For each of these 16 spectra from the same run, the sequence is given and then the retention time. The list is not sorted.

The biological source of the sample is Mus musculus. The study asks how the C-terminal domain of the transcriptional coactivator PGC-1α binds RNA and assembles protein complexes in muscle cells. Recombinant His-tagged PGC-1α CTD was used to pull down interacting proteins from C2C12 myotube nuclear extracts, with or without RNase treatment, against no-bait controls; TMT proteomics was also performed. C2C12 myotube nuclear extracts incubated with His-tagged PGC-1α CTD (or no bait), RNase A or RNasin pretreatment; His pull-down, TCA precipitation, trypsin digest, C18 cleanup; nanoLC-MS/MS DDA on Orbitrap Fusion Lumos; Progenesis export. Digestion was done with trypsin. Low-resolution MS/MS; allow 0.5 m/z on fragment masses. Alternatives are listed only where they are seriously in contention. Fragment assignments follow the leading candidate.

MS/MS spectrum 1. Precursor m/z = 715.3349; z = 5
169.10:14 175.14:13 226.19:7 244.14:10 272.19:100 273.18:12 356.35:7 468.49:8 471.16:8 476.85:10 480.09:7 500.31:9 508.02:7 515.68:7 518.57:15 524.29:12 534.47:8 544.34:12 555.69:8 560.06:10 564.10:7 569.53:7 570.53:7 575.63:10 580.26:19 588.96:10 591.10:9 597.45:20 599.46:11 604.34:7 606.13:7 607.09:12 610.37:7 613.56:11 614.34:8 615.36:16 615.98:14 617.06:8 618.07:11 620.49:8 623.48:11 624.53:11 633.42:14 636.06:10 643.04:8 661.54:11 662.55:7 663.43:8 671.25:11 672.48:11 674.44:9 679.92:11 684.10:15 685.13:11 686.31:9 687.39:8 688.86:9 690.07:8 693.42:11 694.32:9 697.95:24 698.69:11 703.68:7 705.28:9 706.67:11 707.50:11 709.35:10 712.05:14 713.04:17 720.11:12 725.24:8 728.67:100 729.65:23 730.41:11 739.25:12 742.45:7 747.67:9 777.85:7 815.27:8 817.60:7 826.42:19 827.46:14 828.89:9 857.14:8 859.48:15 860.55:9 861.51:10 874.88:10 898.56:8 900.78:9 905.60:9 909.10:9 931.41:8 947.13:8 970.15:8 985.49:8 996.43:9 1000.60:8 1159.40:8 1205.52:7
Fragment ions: 175.14 y1; 272.19 y2; 524.29 y4; 623.48 y5; 996.43 y8; 1159.40 y9; 356.35 b3; 597.45 b5; 728.67 b13++; 826.42 b15++; 1000.60 b9-NH3; 817.60 b15-H2O++; 569.53 a5; 712.05 parent-H2O^5
Likeliest peptide: KKVQIPVSHPDPEPVSDNEDDSYDEEVHDPR
Certainty: confident
Elution time: 36.0 minutes

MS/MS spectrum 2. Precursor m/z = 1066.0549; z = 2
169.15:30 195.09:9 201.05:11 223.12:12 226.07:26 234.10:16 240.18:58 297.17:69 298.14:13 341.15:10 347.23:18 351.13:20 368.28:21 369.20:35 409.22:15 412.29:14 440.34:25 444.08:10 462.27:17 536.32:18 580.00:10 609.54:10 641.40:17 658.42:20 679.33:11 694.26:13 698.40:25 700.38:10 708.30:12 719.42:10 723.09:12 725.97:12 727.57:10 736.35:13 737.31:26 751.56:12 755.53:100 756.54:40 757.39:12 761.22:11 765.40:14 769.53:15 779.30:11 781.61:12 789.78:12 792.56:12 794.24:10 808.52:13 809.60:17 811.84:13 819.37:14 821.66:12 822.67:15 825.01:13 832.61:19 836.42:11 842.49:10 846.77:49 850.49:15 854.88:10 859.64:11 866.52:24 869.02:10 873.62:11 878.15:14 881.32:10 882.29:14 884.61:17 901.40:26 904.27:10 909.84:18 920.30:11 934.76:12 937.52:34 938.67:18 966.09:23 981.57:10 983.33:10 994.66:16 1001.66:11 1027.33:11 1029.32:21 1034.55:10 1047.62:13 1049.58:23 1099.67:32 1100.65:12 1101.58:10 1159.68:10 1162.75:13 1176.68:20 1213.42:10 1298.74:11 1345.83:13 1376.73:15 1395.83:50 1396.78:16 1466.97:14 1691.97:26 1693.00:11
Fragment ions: 234.10 y2; 347.23 y3; 462.27 y4; 658.42 y6; 755.53 y7; 884.61 y8; 1099.67 y10; 1298.74 y12; 1395.83 y13; 1466.97 y14; 1691.97 y16; 846.77 y16++; 882.29 y17++; 966.09 y19++; 201.05 b2; 369.20 b4; 440.34 b5; 736.35 b8; 1376.73 b14; 866.52 y8-H2O; 719.42 b8-NH3; 412.29 a5; 756.54 y7 13C; 1100.65 y10 13C; 1396.78 y13 13C; 1693.00 y16 13C
Likeliest peptide: AEPAAPQAPAKSQEPPVDLSK
Certainty: confident
Elution time: 37.2 minutes

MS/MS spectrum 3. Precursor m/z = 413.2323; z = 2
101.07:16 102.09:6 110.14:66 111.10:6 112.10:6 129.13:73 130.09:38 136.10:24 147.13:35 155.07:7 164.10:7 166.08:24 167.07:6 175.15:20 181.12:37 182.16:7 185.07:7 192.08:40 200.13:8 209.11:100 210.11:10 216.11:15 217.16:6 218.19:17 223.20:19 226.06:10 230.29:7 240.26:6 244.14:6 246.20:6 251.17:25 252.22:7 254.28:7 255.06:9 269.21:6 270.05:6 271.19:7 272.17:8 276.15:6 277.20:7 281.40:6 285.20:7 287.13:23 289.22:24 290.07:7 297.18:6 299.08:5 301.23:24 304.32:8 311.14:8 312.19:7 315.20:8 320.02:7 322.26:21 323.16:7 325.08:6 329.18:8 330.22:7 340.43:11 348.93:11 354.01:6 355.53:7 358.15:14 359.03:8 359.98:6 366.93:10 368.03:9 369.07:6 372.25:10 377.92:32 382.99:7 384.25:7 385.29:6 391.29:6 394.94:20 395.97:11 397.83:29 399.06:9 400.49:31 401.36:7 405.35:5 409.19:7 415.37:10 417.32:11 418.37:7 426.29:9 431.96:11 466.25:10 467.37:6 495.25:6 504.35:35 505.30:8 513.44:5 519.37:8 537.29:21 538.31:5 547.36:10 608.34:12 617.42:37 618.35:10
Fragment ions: 147.13 y1; 218.19 y2; 289.22 y3; 417.32 y4; 504.35 y5; 617.42 y6; 377.92 y7++; 209.11 b2; 322.26 b3; 409.19 b4; 537.29 b5; 608.34 b6; 129.13 y1-H2O; 271.19 y3-H2O; 272.17 y3-NH3; 391.29 b4-H2O; 519.37 b5-H2O; 181.12 a2; 110.14 H immonium; 505.30 y5 13C; 538.31 b5 13C; 618.35 y6 13C
Likeliest peptide: AHISQAAK
Certainty: confident
Elution time: 13.7 minutes

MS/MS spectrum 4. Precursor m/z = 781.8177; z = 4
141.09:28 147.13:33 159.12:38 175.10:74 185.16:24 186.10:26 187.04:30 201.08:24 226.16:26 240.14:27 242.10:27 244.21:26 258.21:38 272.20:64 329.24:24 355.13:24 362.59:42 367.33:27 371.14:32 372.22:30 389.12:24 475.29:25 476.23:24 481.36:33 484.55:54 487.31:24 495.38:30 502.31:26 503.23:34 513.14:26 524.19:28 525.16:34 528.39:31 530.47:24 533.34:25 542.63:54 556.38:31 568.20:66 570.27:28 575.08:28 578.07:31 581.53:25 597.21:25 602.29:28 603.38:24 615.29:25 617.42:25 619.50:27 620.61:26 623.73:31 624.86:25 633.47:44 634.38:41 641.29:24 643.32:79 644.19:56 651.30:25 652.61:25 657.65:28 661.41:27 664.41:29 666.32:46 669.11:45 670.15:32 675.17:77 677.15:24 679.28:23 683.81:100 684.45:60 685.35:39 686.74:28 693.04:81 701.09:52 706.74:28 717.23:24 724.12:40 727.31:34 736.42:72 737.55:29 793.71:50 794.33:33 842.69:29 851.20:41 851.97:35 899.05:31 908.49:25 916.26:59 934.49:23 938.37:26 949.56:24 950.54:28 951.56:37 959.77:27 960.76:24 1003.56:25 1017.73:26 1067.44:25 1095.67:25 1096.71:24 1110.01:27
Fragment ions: 175.10 y1; 568.20 y5; 724.12 y6; 793.71 y14++; 851.20 y15++; 916.26 y16++; 959.77 y17++; 1110.01 y20++; 244.21 b2; 187.04 b3++; 615.29 b5; 355.13 b3-H2O; 597.21 b5-H2O; 502.31 b4 or b9-H2O++
Likeliest peptide: DKEEIFGSDADSEDDADSDDEDRGQAHR
Certainty: confident
Elution time: 30.0 minutes

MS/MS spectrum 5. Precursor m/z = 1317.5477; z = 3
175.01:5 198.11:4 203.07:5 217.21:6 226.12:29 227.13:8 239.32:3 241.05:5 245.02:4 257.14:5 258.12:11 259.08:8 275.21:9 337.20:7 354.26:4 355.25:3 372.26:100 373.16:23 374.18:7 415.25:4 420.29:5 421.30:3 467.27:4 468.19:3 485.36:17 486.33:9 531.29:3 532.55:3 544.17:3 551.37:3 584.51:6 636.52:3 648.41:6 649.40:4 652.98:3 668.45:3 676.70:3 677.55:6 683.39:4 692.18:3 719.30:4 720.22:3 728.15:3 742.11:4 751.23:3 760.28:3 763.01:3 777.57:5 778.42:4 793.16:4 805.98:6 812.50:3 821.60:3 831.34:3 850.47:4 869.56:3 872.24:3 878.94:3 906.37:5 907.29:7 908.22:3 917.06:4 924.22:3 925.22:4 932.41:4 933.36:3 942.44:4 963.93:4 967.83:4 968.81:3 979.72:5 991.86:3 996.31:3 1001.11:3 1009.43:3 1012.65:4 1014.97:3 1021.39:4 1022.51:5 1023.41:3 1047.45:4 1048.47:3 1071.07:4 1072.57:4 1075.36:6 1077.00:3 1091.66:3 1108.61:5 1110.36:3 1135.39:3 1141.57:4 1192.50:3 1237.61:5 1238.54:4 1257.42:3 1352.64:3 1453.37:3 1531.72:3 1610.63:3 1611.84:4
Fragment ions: 275.21 y2; 372.26 y3; 485.36 y4; 584.51 y5; 683.39 y6; 812.50 y7; 1531.72 y14; 203.07 b2; 850.47 b8; 1108.61 b10; 258.12 y2-NH3; 354.26 y3-H2O; 373.16 y3 13C
Likeliest peptide: MAPPPKEVEEDSEDEEM[Oxidation]SEDEDDSSGEEEVVIPQK
Certainty: confident
Elution time: 42.6 minutes

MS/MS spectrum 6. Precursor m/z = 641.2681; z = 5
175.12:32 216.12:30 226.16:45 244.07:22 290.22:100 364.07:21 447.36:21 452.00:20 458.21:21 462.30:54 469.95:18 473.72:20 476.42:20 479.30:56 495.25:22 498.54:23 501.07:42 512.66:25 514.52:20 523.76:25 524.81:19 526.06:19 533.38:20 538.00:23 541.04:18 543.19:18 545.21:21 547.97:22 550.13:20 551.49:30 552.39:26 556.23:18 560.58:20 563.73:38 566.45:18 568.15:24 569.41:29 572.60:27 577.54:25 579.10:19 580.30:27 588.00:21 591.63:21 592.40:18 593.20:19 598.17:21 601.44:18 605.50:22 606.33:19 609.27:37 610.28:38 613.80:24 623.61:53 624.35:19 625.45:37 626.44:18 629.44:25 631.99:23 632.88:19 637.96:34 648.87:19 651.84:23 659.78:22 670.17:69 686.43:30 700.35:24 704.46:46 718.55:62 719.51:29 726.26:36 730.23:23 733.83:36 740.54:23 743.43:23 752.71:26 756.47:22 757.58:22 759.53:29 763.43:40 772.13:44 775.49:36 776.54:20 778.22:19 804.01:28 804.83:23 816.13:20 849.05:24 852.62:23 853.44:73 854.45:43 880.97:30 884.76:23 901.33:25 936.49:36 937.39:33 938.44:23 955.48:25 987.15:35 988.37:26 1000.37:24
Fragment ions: 175.12 y1; 290.22 y2; 462.30 y4; 625.45 y5; 853.44 y8; 1000.37 y9; 718.55 y14++; 775.49 y16++; 804.01 y17++; 852.62 y18++; 880.97 y19++; 987.15 y21++; 226.16 b2-H2O; 637.96 parent-H2O^5; 626.44 y5 13C; 854.45 y8 13C
Likeliest peptide: NEC[Carbamidomethyl]NQC[Carbamidomethyl]KAPKPDGPGGGPGGSHM[Oxidation]GGNYGDDR
Certainty: confident
Elution time: 21.4 minutes

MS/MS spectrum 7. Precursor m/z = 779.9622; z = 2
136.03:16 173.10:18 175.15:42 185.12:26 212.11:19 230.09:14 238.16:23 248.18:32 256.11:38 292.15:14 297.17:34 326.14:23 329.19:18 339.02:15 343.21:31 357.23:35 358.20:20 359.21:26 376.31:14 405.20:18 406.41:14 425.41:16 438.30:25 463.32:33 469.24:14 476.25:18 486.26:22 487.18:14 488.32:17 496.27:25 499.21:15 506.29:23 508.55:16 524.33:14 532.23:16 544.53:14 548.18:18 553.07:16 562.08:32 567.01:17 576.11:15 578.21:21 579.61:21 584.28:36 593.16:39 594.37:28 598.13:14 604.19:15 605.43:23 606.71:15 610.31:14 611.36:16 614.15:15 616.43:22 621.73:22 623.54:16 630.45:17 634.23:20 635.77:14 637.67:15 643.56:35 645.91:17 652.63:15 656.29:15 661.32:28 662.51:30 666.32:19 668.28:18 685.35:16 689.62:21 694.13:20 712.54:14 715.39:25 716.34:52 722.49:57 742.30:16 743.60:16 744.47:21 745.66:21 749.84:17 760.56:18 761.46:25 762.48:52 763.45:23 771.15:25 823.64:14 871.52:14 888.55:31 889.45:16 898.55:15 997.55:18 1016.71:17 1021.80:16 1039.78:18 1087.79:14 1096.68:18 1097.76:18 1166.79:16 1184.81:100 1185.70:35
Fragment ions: 248.18 y2; 376.31 y3; 463.32 y4; 562.08 y5; 661.32 y6; 760.56 y7; 888.55 y8; 1016.71 y9; 1087.79 y10; 1184.81 y11; 593.16 y11++; 643.56 y12++; 694.13 y13++; 173.10 b2; 898.55 b9; 997.55 b10; 1096.68 b11; 359.21 y3-NH3; 256.11 b3-H2O; 357.23 b4-H2O; 1166.79 b12-NH3 or y11-H2O; 771.15 parent-H2O++; 889.45 y8 13C; 1185.70 y11 13C
Likeliest peptide: ATTTPAKKVVVSQTK
Certainty: confident
Elution time: 18.9 minutes

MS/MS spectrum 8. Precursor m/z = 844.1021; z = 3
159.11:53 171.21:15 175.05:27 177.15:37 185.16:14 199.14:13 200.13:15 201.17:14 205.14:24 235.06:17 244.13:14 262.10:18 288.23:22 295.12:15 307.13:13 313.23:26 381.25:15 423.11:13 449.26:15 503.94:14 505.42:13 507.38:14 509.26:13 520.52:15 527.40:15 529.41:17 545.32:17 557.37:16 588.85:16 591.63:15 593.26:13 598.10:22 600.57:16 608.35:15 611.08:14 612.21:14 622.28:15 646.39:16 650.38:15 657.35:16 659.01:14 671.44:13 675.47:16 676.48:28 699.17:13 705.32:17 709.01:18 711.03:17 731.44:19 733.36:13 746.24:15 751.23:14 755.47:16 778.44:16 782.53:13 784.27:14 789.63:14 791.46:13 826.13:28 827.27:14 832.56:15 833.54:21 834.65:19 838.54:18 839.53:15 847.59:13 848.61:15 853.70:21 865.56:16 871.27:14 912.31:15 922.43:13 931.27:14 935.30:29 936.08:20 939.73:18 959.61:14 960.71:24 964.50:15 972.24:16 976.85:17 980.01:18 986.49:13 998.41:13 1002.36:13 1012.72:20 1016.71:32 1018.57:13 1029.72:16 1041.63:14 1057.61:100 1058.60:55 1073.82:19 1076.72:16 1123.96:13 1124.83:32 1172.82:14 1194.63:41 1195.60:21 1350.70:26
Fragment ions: 175.05 y1; 545.32 y4; 832.56 y7; 1057.61 y10; 529.41 y10++; 1194.63 y11; 598.10 y11++; 1350.70 y13; 853.70 y16++; 935.30 y17++; 1016.71 y18++; 1073.82 y19++; 1172.82 y21++; 657.35 y5-NH3; 159.11 a2; 1058.60 y10 13C; 1195.60 y11 13C
Likeliest peptide: SVPTNYYELLGVHPGASAEEIKR
Certainty: confident
Elution time: 56.5 minutes

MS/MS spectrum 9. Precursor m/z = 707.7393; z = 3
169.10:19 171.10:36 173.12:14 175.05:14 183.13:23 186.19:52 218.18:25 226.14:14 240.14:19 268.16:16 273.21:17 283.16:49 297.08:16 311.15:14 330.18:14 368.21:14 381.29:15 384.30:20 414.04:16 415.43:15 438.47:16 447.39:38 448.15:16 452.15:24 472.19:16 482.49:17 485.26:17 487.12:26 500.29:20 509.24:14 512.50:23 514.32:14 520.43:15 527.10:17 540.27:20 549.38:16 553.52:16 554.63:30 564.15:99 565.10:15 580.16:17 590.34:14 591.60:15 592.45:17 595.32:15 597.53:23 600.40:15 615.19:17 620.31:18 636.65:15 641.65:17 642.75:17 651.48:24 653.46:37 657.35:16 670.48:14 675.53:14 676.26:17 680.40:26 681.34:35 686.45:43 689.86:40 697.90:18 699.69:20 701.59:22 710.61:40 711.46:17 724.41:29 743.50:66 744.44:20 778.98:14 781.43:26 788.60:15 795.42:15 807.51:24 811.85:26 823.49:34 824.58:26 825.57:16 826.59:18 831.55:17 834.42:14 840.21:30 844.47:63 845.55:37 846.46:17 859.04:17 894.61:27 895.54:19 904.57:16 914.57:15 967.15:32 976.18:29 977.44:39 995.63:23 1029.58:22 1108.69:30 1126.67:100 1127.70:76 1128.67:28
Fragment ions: 218.18 y2; 447.39 y4; 686.45 y7; 743.50 y8; 844.47 y9; 1029.58 y11; 1126.67 y12; 564.15 y12++; 840.21 y18++; 976.18 y21++; 171.10 b2; 500.29 b6; 710.61 b8; 823.49 b9; 894.61 b10; 995.63 b11; 689.86 b15++; 240.14 b3-H2O; 711.46 b8 13C; 744.44 y8 13C; 845.55 y9 13C; 895.54 b10 13C; 1127.70 y12 13C
Likeliest peptide: GISGKGPILATPGKTGPAATQAK
Certainty: confident
Elution time: 35.0 minutes

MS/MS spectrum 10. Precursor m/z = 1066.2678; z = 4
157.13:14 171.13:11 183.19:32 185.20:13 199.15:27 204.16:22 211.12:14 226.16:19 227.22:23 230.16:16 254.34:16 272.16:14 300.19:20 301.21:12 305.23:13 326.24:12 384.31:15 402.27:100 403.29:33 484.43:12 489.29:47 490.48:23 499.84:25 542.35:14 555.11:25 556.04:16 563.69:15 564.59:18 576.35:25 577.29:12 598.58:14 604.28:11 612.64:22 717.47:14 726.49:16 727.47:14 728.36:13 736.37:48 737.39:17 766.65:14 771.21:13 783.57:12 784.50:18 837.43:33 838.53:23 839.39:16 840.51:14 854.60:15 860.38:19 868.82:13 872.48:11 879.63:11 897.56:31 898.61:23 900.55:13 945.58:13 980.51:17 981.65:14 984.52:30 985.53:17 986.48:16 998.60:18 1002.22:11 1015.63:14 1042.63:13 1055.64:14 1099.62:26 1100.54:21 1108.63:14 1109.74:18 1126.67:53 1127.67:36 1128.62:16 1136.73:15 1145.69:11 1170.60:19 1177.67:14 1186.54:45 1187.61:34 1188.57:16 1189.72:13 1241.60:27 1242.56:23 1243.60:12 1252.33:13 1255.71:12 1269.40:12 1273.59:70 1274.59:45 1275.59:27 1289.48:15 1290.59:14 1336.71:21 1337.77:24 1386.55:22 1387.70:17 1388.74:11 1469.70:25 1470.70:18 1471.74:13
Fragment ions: 204.16 y2; 305.23 y3; 402.27 y4; 489.29 y5; 576.35 y6; 736.37 y7; 837.43 y8; 984.52 y9; 1099.62 y10; 1186.54 y11; 1273.59 y12; 1386.55 y13; 227.22 b2; 484.43 b4; 784.50 b7; 897.56 b8; 998.60 b9; 499.84 b9++; 1126.67 b10; 717.47 b13++; 1289.48 b24++; 384.31 y4-H2O; 1108.63 b10-H2O; 1336.71 b12 or b25-H2O++; 403.29 y4 13C; 577.29 y6 13C; 737.39 y7 13C; 985.53 y9 13C; 1100.54 y10 13C; 1127.67 b10 13C; 1187.61 y11 13C; 1274.59 y12 13C; 1387.70 y13 13C
Likeliest peptide: LLEKNEGITQPLPDSPKPM[Oxidation]GTDQAIDALSSDFTC[Carbamidomethyl]SSPTGK
Certainty: confident
Elution time: 58.0 minutes

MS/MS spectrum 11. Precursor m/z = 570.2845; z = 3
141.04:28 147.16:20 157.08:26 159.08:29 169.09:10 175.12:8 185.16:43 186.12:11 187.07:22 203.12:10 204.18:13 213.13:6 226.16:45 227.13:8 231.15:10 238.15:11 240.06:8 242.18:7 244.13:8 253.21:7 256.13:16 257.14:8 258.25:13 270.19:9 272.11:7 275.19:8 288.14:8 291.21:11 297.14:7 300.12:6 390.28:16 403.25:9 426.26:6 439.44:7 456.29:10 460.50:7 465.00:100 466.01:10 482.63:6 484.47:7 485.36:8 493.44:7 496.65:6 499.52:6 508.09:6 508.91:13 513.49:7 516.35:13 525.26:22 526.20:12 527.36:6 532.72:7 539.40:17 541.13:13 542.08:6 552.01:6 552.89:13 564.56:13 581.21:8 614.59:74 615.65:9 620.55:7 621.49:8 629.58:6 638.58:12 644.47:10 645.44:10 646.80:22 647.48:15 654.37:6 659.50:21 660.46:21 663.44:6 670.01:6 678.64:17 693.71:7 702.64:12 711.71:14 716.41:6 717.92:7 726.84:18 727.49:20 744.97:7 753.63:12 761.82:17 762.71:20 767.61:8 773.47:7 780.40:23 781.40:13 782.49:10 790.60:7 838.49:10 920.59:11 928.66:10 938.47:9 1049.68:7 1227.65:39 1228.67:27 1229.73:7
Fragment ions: 147.16 y1; 275.19 y2; 403.25 y3; 516.35 y4; 644.47 y5; 920.59 y7; 1049.68 y8; 525.26 y8++; 646.80 y10++; 711.71 y11++; 761.82 y12++; 187.07 b2; 288.14 b3; 717.92 b12++; 169.09 b2-H2O; 270.19 b3-H2O; 159.08 a2; 564.56 parent-H2O+++
Likeliest peptide: GETENEEFEKLKQK
Certainty: confident
Elution time: 28.8 minutes

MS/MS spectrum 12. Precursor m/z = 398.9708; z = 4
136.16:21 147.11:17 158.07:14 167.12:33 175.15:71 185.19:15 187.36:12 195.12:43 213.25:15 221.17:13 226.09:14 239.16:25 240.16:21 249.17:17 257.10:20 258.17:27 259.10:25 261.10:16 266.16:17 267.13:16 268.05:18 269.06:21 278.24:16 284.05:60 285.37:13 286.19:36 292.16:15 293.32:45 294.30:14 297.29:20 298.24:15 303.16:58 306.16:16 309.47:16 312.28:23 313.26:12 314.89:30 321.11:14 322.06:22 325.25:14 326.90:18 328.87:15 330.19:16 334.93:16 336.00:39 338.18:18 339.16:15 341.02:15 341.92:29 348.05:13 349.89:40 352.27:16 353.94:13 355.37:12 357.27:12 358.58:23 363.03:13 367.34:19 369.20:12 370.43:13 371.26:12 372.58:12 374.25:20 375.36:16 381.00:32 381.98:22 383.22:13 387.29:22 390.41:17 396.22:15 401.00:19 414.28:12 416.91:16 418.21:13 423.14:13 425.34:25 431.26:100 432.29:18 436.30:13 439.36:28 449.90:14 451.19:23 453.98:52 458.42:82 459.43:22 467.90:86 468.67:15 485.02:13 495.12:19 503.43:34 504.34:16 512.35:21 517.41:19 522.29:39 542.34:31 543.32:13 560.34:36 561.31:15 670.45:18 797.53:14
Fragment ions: 175.15 y1; 303.16 y2; 374.25 y3; 431.26 y4; 560.34 y5; 512.35 b4; 439.36 b7++; 293.32 b7+++; 467.90 b8++; 517.41 b9++; 432.29 y4 13C; 561.31 y5 13C
Likeliest peptide: VRQKVEHGVEGAQR
Certainty: confident
Elution time: 15.5 minutes

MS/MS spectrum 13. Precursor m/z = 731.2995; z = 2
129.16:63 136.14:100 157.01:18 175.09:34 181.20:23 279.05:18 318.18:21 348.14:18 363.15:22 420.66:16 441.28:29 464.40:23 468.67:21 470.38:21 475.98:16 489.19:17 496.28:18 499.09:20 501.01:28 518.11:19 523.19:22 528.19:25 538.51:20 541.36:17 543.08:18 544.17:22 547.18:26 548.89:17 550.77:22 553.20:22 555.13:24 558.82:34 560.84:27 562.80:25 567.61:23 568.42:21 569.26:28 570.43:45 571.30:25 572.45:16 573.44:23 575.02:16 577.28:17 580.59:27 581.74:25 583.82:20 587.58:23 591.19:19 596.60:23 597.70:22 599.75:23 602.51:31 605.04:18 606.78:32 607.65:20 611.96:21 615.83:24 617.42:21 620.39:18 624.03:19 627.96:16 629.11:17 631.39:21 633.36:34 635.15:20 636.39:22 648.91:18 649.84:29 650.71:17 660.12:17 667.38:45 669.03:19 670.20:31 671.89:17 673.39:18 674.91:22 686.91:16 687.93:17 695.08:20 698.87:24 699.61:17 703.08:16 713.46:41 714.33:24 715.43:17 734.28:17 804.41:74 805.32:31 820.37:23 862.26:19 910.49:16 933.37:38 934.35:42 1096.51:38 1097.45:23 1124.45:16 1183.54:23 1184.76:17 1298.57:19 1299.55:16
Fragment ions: 175.09 y1; 441.28 y3; 570.43 y4; 804.41 y6; 933.37 y7; 1096.51 y8; 548.89 y8++; 1183.54 y9; 1298.57 y10; 649.84 y10++; 279.05 b2; 348.14 b3-H2O; 805.32 y6 13C; 1097.45 y8 13C; 1299.55 y10 13C
Likeliest peptide: YDSYEAYEHER
Certainty: confident
Elution time: 27.5 minutes

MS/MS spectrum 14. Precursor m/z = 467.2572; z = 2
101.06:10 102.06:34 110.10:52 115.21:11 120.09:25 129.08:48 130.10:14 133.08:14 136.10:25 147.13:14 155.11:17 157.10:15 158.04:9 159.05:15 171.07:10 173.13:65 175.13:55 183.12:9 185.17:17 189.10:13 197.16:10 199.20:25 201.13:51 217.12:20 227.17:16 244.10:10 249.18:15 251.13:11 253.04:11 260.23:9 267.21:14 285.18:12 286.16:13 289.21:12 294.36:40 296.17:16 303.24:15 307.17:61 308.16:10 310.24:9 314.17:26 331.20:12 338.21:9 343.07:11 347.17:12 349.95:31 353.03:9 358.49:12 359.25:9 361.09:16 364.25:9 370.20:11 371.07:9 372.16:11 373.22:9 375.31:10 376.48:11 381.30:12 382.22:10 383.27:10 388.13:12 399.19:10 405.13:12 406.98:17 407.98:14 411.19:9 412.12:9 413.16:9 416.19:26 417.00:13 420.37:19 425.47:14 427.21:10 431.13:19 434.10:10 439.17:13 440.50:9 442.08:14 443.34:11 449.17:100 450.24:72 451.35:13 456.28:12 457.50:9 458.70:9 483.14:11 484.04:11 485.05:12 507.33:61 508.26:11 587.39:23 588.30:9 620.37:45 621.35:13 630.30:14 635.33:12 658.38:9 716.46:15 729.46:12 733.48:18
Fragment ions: 147.13 y1; 307.17 y2; 507.33 y4; 620.37 y5; 733.48 y6; 201.13 b2; 314.17 b3; 427.21 b4; 129.08 y1-H2O; 289.21 y2-H2O; 183.12 b2-H2O; 296.17 b3-H2O; 173.13 a2; 286.16 a3; 508.26 y4 13C; 621.35 y5 13C
Likeliest peptide: AEIISLC[Carbamidomethyl]K
Certainty: fairly confident
Elution time: 44.0 minutes

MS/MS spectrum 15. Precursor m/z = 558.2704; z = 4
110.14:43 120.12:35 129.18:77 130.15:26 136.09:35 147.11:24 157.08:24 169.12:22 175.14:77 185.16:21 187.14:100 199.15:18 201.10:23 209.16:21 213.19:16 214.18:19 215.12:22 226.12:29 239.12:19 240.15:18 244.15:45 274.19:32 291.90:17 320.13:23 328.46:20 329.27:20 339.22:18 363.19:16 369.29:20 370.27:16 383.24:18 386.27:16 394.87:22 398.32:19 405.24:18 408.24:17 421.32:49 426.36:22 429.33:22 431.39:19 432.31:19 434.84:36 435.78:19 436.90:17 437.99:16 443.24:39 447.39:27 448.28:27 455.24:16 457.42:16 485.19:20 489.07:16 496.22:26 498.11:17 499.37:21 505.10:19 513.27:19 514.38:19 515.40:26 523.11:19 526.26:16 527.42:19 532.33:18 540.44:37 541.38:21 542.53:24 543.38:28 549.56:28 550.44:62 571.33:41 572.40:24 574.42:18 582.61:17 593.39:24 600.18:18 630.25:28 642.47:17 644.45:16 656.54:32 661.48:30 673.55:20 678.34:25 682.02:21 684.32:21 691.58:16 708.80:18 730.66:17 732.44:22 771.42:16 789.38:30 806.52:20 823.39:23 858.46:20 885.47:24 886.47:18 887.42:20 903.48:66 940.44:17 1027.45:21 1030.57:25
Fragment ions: 175.14 y1; 485.19 y3; 732.44 y5; 940.44 y7; 1027.45 y8; 571.33 b6; 684.32 b7; 434.84 b9++; 496.22 b5-H2O; 514.38 b5 or y8++; 110.14 H immonium; 120.12 F immonium; 136.09 Y immonium
Likeliest peptide: GSRVNGLPSPTHSAHC[Carbamidomethyl]SFYR
Certainty: confident
Elution time: 33.1 minutes

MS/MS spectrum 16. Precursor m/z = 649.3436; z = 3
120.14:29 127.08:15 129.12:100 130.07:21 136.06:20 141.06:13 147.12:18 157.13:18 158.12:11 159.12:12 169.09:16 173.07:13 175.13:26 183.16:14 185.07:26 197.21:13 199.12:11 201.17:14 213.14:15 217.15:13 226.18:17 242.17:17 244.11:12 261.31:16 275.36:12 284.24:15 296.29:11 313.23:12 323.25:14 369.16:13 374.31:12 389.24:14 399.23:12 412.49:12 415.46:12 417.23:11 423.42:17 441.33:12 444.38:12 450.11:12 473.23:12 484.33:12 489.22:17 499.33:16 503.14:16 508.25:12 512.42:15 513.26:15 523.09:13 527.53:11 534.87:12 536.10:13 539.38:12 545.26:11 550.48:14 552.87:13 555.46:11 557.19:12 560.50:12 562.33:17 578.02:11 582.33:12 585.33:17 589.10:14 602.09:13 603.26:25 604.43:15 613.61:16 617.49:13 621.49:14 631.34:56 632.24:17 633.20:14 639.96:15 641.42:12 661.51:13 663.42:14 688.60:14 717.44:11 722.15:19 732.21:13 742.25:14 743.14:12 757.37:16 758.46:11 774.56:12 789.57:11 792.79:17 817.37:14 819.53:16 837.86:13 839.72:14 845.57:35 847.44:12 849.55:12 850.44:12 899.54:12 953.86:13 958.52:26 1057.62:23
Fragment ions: 147.12 y1; 663.42 y6; 242.17 b2; 313.23 b3; 499.33 b4; 585.33 b10++; 129.12 y1-H2O; 159.12 W immonium
Likeliest peptide: KIAWM[Oxidation]SIHEGNVTTKSK
Certainty: confident
Elution time: 53.0 minutes